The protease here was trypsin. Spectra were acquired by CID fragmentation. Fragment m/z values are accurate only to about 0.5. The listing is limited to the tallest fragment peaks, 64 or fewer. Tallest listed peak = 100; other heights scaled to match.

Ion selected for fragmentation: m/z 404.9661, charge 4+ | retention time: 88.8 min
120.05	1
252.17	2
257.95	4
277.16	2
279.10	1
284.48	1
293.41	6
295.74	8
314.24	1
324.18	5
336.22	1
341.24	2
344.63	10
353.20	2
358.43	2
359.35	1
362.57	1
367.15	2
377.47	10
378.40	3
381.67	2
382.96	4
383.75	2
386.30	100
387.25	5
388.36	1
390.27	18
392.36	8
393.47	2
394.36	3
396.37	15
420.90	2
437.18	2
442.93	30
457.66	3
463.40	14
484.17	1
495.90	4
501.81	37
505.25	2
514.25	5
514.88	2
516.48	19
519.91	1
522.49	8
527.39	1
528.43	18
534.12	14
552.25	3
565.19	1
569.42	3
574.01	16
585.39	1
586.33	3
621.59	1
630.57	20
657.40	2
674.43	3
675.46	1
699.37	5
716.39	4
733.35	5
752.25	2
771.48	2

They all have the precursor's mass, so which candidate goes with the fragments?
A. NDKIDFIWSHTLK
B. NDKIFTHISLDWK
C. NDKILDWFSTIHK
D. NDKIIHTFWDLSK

Final answer: A, NDKIDFIWSHTLK.

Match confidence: 99%
What each peak is: 386.30: y6²⁺, 501.81: y12³⁺, 442.93: y7²⁺, 630.57: y10²⁺, 516.48: y8²⁺, 574.01: y9²⁺, 463.40: y11³⁺, 344.63: y8³⁺, 733.35: b6, 586.33: b5, 367.15: b6²⁺